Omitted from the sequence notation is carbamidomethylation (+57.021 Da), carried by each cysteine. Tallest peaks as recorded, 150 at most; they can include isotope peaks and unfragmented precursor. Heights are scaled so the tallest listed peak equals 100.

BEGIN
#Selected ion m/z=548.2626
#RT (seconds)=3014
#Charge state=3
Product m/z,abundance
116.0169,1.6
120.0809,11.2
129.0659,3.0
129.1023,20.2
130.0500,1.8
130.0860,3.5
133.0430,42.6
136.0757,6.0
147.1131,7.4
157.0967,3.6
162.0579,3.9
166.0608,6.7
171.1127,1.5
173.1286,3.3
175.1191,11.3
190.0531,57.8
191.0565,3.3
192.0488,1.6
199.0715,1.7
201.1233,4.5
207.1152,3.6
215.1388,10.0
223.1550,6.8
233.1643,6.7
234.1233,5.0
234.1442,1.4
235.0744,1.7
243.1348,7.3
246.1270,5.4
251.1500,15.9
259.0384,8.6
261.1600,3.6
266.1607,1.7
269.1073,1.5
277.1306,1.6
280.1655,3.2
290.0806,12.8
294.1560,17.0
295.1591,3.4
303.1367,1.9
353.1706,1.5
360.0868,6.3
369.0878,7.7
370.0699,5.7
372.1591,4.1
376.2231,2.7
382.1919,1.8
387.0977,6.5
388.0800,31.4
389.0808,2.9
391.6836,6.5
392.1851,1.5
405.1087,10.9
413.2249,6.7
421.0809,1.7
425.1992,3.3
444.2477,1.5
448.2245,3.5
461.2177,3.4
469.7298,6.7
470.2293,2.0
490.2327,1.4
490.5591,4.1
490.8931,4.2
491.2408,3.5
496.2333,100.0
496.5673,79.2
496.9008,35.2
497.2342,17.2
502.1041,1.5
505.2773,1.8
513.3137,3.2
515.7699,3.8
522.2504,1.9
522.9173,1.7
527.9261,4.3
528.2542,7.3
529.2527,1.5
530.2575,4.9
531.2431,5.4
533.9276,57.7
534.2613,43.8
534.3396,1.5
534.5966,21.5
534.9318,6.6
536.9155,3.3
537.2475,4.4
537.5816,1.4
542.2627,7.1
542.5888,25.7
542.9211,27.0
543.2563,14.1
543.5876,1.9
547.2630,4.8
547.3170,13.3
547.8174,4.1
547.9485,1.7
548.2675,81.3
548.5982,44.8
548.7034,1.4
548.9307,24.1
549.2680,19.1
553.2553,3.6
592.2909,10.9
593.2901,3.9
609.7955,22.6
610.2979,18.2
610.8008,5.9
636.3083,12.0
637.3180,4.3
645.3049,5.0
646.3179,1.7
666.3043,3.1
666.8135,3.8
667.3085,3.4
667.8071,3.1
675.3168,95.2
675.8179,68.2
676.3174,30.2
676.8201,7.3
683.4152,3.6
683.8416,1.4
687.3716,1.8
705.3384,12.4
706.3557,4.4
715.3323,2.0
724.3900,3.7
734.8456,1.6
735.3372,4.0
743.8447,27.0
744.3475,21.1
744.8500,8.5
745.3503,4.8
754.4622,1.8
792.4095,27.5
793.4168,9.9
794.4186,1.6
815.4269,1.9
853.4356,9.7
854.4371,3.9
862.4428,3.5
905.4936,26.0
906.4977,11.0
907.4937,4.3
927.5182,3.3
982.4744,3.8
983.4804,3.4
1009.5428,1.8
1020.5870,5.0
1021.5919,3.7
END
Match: (carb)-LHMLREDYEHTR (firm)
Elemental formula: C69H107N23O22S; Monoisotopic mass: 1641.7682 Da; Precursor error: -1.3 ppm; Bonds covered: 8 of 11; Source protein: Autism susceptibility gene 2 protein (AUTS2, Q8WXX7); Protein positions: 1155-1166; Species: Homo sapiens; Order taken from the database: R5-D7, H10-T11
Interpreted peaks: {"175.1191": "y1", "413.2249": "y3", "207.1152": "y3 2+", "542.2627": "y4", "705.3384": "y5", "353.1706": "y5 2+", "553.2553": "y8 2+", "609.7955": "y9 2+", "675.3168": "y10 2+", "743.8447": "y11 2+", "496.2333": "y11 3+", "157.0967": "b1", "294.1560": "b2", "425.1992": "b3", "469.7298": "b7 2+", "734.8456": "b11 2+", "666.3043": "y10-H2O 2+", "735.3372": "y11-NH3 2+", "461.2177": "b7-NH3 2+", "129.1023": "a1", "266.1607": "a2", "542.5888": "parent-NH3 3+", "548.2675": "parent 3+", "382.1919": "int HML", "136.0757": "imm. Y", "295.1591": "b2 isotope", "470.2293": "b7 2+ isotope", "496.5673": "y11 3+ isotope", "496.9008": "y11 3+ 2nd isotope", "497.2342": "y11 3+ 3rd isotope", "542.9211": "parent-NH3 3+ isotope", "543.2563": "parent-NH3 3+ 2nd isotope", "543.5876": "parent-NH3 3+ 3rd isotope", "548.5982": "parent 3+ isotope", "548.9307": "parent 3+ 2nd isotope", "549.2680": "parent 3+ 3rd isotope", "610.2979": "y9 2+ isotope", "610.8008": "y9 2+ 2nd isotope", "675.8179": "y10 2+ isotope", "676.3174": "y10 2+ 2nd isotope", "676.8201": "y10 2+ 3rd isotope", "744.3475": "y11 2+ isotope", "744.8500": "y11 2+ 2nd isotope", "745.3503": "y11 2+ 3rd isotope"}

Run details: The sample is from Homo sapiens. Conditions of this sample: strain: U2OS; treatment: untreated; time: 0 h; extract: His10-SUMO-2 conjugate purification (denaturing). The digesting enzyme was trypsin. MS/MS fragmentation: HCD.